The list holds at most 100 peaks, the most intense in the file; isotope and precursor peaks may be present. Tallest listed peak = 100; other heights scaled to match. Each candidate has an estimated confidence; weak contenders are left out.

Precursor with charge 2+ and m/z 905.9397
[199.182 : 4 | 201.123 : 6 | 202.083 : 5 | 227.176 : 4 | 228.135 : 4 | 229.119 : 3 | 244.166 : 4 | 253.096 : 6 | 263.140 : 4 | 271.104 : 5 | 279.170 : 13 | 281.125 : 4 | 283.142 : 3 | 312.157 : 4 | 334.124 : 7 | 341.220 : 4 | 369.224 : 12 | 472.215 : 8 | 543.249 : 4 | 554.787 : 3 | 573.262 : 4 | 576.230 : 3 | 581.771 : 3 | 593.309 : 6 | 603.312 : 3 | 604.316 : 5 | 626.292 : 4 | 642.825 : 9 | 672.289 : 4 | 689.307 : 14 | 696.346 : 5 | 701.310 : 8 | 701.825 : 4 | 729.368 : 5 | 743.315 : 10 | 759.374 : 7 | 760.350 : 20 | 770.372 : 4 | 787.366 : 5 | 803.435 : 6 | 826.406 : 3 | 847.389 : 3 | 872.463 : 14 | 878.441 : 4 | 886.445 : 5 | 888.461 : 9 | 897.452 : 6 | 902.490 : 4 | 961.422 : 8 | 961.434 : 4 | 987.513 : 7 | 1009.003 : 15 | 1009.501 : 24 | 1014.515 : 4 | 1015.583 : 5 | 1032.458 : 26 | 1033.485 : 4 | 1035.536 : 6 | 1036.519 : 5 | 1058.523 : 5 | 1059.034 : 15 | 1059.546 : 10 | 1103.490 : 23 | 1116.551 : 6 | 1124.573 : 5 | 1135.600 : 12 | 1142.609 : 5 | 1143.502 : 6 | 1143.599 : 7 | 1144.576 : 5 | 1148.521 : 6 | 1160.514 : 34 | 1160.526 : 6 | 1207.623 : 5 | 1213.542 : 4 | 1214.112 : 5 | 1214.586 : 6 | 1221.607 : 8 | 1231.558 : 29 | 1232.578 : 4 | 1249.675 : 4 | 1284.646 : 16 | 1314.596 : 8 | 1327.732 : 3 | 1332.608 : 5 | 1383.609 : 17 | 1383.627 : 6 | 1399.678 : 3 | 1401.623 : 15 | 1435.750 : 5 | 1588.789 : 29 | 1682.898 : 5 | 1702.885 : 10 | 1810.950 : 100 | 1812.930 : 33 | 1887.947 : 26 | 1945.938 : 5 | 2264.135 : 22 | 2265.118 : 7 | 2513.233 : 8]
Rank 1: WM[Oxidation]AGNLASGGAAGATSLLF
Estimated confidence: 98%
Close rivals: none in contention
Share of listed intensity explained: 26%
Backbone bonds with an ion: 12 of 18
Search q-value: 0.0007
Protein's organism: Sordaria macrospora
Order not shown by the fragments: W1-M2, A3-N5, S16-L17, L18-F19
Interpreted peaks: 279.170 -> y2 | 334.124 -> b2 | 576.230 -> b5 | 689.307 -> b6 | 760.350 -> b7 | 847.389 -> b8 | 961.422 -> b10 | 1032.458 -> b11 | 1103.490 -> b12 | 1160.514 -> b13 | 1231.558 -> b14 | 1332.608 -> b15 | 672.289 -> b6-NH3 | 696.346 -> b7-CH4SO | 743.315 -> b7-NH3 | 1143.502 -> b13-NH3 | 1213.542 -> b14-H2O | 1314.596 -> b15-H2O | 1401.623 -> b16-H2O | 202.083 -> internal SGG

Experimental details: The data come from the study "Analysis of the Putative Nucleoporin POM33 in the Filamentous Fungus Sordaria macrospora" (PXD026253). The sample was obtained from Sordaria macrospora. Experimental condition: material: mycelium; medium: biomalt maize medium (BMM), liquid; time: 3 days growth; extract: anti-TagRFP-T pulldown, in-gel tryptic digest. The protein sample was treated with trypsin for digestion. The peptides were measured on Q Exactive HF. These are deconvoluted peaks, so an ion of higher charge, the precursor included, can appear at its 1+ m/z.